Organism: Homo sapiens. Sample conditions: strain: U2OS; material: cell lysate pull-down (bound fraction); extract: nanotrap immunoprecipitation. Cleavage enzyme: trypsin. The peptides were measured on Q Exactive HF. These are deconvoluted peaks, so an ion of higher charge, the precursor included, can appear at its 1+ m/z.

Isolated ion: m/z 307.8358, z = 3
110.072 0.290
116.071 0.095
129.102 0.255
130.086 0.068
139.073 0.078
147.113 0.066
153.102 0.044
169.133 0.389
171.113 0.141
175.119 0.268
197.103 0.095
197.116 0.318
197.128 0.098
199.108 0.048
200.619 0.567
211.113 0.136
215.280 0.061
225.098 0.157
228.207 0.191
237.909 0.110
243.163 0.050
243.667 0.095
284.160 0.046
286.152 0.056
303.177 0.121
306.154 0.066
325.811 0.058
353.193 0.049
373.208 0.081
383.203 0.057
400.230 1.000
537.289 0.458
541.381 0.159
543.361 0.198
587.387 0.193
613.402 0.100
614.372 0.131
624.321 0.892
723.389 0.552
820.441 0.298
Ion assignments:
imm H 110.072
internal-PV-CO 169.133
a(2) 171.113
y(1) 175.119
internal-SH-CO 197.103
internal-PV 197.128
b(2) 199.108
y(3)^2 200.619
internal-SH 225.098
internal-PVS 284.160
y(2)-NH3 286.152
y(2) 303.177
y(6)-H2O^2 353.193
y(3)-NH3 383.203
y(3) 400.230
y(4) 537.289
y(5) 624.321
y(6) 723.389
y(7) 820.441
Peptide call: TPVSHPQR (secure, 99%)
Molecular formula: C39H64N14O12 | Precursor error: +3.0 ppm | Explained intensity: 69% | Protein match: Uncharacterized protein KIAA1671 (KIAA1671, Q9BY89) | Position in protein: 1713-1720 | Organism: Homo sapiens